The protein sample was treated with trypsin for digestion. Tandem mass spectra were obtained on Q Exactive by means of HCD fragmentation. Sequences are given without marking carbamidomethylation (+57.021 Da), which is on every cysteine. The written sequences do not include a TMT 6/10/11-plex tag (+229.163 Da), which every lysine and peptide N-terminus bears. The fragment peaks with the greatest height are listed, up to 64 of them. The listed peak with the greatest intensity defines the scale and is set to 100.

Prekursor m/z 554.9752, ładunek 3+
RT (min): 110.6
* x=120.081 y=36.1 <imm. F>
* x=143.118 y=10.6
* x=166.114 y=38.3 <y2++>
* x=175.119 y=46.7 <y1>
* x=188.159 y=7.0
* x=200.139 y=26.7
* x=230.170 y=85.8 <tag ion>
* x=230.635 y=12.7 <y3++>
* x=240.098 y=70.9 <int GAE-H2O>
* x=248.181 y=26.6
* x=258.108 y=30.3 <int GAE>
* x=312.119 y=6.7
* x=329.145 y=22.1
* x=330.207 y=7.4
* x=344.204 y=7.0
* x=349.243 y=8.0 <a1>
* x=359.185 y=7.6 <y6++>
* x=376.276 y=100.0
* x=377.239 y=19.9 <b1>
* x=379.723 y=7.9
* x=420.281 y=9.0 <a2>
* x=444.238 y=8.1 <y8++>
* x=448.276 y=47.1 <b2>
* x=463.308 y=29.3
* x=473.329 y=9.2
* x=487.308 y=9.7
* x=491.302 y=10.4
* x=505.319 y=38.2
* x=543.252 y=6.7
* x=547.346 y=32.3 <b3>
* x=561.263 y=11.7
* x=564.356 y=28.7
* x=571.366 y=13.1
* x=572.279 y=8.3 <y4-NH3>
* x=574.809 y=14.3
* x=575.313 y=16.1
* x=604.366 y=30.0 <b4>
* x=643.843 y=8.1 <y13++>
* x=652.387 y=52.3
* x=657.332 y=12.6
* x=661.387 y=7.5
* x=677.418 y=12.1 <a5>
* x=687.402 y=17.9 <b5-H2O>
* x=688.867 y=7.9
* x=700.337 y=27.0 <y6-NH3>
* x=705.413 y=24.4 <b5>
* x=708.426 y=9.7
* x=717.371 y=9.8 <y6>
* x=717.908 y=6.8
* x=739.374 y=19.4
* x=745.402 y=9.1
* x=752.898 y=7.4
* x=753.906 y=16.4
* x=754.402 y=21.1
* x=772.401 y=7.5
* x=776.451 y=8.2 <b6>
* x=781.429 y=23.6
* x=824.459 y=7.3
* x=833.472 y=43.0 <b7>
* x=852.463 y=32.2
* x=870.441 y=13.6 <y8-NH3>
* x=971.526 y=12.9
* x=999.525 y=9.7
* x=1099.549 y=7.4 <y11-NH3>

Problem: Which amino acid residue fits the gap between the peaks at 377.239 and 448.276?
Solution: The distance between the peaks is 71.037, which fits the residue mass of alanine (A), 71.037.

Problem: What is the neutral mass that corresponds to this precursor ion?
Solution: Applying (m/z − 1.00728) × 3 yields 1661.904 Da.

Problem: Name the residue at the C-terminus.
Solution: Arginine, i.e. R.

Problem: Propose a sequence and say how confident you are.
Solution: FAVGTAGLGAEERR - very high

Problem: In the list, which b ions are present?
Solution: b1, b2, b3, b4, b5, b6 and b7.

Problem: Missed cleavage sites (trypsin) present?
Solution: 1 found, after R13.